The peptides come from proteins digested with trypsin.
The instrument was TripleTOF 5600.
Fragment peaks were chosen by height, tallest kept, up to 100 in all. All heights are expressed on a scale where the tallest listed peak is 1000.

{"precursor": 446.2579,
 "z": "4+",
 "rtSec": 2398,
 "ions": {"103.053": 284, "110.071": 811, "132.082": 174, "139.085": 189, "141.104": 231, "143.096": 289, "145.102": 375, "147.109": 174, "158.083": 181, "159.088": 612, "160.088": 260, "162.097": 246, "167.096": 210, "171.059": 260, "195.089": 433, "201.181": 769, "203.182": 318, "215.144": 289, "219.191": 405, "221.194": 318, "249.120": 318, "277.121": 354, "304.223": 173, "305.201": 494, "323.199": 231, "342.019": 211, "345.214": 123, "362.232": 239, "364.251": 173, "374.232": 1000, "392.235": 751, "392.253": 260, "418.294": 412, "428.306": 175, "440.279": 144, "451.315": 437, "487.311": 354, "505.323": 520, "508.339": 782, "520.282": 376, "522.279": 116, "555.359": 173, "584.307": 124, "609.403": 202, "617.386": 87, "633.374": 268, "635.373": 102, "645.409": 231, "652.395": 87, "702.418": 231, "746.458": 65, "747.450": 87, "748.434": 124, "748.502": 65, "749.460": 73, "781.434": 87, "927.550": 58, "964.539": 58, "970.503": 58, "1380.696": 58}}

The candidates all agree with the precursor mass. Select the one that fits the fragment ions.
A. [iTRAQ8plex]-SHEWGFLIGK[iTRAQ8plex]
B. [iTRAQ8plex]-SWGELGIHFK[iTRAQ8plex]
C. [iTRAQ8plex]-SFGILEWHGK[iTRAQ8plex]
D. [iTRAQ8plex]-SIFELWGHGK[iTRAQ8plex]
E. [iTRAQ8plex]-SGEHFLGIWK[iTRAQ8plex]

Pick D, [iTRAQ8plex]-SIFELWGHGK[iTRAQ8plex].

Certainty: 99%
Ion assignments: 110.07: Imm-H, 159.09: Imm-W, 323.20: y3^2, 364.25: a1, 392.24: b1, 451.32: y1, 487.31: b2-H2O, 505.32: b2, 508.34: y2, 645.41: y3, 652.40: b3, 702.42: y4, 781.43: b4